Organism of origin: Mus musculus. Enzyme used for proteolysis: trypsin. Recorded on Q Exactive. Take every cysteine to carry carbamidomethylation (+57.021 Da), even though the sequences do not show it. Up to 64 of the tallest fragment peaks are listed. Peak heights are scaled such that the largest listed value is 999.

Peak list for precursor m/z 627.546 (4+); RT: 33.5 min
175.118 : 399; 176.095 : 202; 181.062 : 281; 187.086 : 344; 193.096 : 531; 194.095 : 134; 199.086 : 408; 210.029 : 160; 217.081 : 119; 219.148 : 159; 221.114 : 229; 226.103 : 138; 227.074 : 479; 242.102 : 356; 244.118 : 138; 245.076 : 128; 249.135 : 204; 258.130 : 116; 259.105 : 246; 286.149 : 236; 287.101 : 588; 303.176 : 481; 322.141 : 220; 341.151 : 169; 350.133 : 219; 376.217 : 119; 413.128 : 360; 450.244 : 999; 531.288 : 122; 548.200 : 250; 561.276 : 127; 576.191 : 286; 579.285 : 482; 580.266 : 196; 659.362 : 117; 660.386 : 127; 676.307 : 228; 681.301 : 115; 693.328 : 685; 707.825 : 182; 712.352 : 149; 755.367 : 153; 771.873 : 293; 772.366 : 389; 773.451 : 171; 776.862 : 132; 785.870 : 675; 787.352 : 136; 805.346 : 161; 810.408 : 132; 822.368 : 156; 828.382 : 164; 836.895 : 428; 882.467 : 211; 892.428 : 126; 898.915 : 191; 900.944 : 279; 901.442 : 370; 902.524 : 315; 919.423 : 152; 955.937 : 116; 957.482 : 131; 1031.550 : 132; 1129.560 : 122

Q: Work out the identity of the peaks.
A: y3 = 450.244, y5 = 693.328, b13-H2O 2+ = 785.870, y4 = 579.285, y2 = 303.176, y13 2+ = 836.895, y1 = 175.118, y14 2+ iso1 = 901.442, b4-H2O = 413.128, b5-H2O = 576.191, y14 2+ = 900.944, y2-NH3 = 286.149, y5-NH3 = 676.307, int EGY = 350.133, b15-H2O 2+ = 898.915, y13-NH3 2+ = 828.382, y6-NH3 = 805.346, y6 = 822.368, y7 = 919.423, y15 2+ = 957.482, b2 = 245.076, y4-H2O = 561.276, y14-NH3 2+ = 892.428, y9 = 1129.560, a2 = 217.081, b16-H2O 2+ = 955.937

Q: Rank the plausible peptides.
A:
1. EDEGYIKEEERPLPENEFQR (confidence 0.99)

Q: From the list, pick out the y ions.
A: y1, y2, y3, y4, y5, y6, y7, y9, y13, y14 and y15.